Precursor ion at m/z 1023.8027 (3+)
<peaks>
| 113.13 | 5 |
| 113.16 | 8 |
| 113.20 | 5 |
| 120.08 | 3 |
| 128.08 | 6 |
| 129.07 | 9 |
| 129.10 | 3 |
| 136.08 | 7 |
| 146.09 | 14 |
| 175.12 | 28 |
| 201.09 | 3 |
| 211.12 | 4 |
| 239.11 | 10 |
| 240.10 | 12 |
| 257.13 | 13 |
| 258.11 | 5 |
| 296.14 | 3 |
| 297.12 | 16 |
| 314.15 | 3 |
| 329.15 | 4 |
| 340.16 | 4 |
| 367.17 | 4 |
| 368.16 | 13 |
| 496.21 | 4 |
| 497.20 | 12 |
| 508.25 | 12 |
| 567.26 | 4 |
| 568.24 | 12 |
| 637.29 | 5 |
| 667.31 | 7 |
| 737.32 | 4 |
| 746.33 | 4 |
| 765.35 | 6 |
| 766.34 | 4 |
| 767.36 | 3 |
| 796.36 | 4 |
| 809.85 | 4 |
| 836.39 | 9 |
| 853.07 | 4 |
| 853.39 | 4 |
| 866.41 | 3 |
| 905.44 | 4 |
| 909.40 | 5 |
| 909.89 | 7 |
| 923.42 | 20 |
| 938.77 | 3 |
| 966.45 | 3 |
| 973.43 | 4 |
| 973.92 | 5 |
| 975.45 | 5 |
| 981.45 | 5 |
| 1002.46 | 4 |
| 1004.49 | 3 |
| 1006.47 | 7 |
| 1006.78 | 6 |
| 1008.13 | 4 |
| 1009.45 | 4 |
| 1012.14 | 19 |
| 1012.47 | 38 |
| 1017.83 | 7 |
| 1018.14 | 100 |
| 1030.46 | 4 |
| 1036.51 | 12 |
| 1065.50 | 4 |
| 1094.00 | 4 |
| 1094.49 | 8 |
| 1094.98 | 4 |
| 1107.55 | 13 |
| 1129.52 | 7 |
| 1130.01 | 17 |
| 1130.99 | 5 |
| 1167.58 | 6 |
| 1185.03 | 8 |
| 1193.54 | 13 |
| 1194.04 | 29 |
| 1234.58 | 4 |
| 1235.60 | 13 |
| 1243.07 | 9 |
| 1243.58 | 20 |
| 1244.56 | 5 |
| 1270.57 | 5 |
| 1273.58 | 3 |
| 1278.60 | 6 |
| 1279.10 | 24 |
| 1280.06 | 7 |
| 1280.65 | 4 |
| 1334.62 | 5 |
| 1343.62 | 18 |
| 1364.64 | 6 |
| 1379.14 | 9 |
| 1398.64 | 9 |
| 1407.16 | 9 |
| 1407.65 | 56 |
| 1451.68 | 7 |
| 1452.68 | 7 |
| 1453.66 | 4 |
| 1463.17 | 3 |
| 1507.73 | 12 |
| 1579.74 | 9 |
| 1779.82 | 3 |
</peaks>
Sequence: QQGAEAVQAQQLAEGASEQALSAQEGFER with a calcium ion in place of two protons (+37.947 Da) (unlocalised)
Estimated confidence: 0.90
Alternative assignments: none found
Protein match: Laminin subunit beta-3 (LAMB3, Q13751) | Residues: 1052-1080 | Measured neutral mass: 3068.386 Da
Marked peaks:
ion	m/z
Imm-F	120.08
internal GA	129.07
y1	175.12
internal AE	201.09
b2-18	239.11
b2-17	240.10
b2	257.13
b3-18	296.14
b3-17	297.12
b3	314.15
internal EQA	329.15
b4-18	367.17
b4-17	368.16
b5-18	496.21
b5-17	497.20
y4	508.25
b6-18	567.26
b6-17	568.24
y5	637.29
b7-17	667.31
y6	765.35
y7	836.39
b9-17	866.41
y17^2	909.40
y17^2 isotope	909.89
y8	923.42
p-17^3	1018.14
y9	1036.51
y20^2	1094.00
y20^2 isotope	1094.49
y10	1107.55
y21^2	1129.52
y22-17^2	1185.03
y22^2	1193.54
y22^2 isotope	1194.04
y11	1235.60
y23^2	1243.07
y23^2 isotope	1243.58
y24^2	1278.60
y25-17^2	1334.62
y12	1364.64
y27-17^2	1398.64
y27^2	1407.16
y13	1451.68
y13 isotope	1452.68
y15	1579.74

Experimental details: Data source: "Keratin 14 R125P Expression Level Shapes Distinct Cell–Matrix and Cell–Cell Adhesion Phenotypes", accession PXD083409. The biological source of the sample is Homo sapiens. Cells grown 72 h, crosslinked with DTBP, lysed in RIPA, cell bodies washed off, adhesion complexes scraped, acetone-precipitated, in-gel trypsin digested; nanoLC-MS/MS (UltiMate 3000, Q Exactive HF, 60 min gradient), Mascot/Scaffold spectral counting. Sample conditions: material: integrin adhesion complexes from keratinocytes; time: 72 h culture; extract: DTBP-crosslinked integrin adhesion complex isolation, in-gel trypsin digestion. Digestion enzyme: trypsin. Spectra from Q Exactive HF.